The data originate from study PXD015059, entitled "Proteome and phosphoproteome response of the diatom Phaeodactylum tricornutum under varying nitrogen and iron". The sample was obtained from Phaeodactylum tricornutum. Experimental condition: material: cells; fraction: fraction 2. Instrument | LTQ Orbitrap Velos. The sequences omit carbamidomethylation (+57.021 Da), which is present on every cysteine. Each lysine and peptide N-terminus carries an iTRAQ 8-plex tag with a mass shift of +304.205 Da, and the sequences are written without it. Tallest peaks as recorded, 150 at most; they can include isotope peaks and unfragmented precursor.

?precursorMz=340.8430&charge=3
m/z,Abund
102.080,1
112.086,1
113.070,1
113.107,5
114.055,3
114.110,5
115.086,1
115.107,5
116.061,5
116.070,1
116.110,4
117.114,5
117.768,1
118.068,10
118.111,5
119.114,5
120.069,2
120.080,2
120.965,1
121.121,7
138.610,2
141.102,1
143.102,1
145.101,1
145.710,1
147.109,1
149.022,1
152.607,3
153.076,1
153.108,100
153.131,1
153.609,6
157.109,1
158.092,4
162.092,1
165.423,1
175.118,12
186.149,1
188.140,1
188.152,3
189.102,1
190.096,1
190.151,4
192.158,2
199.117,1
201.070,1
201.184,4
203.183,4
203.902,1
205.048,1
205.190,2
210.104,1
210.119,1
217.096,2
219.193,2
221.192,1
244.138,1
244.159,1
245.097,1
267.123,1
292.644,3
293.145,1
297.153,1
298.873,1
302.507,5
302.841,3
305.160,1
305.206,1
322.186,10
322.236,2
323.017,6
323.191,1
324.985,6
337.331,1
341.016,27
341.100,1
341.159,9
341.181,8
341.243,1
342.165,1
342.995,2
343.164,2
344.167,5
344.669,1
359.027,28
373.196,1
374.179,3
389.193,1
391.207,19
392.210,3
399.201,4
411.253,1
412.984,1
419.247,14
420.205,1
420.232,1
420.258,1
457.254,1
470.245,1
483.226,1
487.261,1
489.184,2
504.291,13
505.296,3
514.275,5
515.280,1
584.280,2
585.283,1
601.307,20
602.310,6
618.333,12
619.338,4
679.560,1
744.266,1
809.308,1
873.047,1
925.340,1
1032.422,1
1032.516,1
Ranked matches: unidentified
Measured neutral mass: 1019.507 Da